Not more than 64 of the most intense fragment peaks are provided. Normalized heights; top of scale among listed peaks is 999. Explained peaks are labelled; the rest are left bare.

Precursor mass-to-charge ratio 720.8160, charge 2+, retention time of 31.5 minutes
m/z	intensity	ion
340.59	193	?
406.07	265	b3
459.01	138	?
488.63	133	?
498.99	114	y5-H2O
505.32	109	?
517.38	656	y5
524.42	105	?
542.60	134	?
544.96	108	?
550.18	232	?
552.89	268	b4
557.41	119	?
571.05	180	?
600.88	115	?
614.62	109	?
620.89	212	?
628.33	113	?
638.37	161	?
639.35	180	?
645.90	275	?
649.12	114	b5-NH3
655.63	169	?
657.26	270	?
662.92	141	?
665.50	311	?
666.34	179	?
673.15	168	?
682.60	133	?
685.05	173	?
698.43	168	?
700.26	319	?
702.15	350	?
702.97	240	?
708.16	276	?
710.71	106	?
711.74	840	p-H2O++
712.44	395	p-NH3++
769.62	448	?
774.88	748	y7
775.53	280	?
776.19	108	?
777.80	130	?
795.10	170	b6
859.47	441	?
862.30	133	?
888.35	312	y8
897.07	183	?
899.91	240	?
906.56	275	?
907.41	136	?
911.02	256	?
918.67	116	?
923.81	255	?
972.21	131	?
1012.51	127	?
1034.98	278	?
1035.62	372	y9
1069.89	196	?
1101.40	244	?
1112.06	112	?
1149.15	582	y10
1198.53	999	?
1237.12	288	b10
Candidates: {"C[Carbamidomethyl]MNFLEEPTDGK": "almost certain"}
Molecular formula: C60H93N15O22S2
Calculated mass: 1439.6061 Da
Precursor mass error: +7.9 ppm
Intensity explained: 32%
Species: Trichococcus patagoniensis
Stretches of unproven order: C1-M2, P8-D10, G11-K12

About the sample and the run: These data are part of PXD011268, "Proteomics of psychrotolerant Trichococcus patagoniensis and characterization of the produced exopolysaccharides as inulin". The sample was prepared from Trichococcus patagoniensis. Experimental condition: strain: DSM 18806T; material: cells; treatment: growth at 0 °C; extract: French press lysate, in-gel tryptic digest; fraction: gel slice d. Digestion protease: trypsin. Spectra were recorded on LTQ Orbitrap using CID fragmentation. Expect fragment mass errors of up to 0.5 m/z.